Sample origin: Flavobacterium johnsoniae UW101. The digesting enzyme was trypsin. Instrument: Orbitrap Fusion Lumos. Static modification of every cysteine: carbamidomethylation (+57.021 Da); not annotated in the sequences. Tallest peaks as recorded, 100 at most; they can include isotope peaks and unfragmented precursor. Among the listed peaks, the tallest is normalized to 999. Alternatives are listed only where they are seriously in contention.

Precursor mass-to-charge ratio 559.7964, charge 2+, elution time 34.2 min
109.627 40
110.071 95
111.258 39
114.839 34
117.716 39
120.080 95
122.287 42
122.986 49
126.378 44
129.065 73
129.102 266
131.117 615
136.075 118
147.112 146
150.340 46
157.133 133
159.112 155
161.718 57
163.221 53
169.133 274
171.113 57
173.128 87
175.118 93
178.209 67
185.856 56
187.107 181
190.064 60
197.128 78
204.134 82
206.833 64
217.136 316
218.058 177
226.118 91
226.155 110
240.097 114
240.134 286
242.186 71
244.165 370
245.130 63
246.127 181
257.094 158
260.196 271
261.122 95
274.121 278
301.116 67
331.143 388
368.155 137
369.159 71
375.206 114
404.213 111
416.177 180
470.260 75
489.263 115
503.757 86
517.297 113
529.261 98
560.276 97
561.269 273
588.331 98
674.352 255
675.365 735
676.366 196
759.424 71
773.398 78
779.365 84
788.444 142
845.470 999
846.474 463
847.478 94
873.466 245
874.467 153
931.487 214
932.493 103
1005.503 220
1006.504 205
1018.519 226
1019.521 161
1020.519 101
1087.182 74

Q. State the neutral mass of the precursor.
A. That works out to 1117.578 Da: (m/z − 1.00728) × 2.

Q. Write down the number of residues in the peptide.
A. It has 10 residues.

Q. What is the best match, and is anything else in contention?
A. LCGISVNDIK (99%)

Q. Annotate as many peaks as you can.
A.
129.10 y1-H2O
147.11 y1
242.19 y2-H2O
246.13 a2
260.20 y2
274.12 b2
331.14 b3
416.18 internal-SVND
489.26 y4
588.33 y5
675.37 y6
676.37 y6 M+1
788.44 y7
845.47 y8
846.47 y8 M+1
847.48 y8 M+2
1005.50 y9
1006.50 y9 M+1
Likely also present: VSGSLIGEMPK, 2+, precursor 559.30. Ions: b2 187.11, y2 244.17, y3 375.21, y5 561.27, y6 674.35, y8 874.47, y9 931.49, y10 1018.52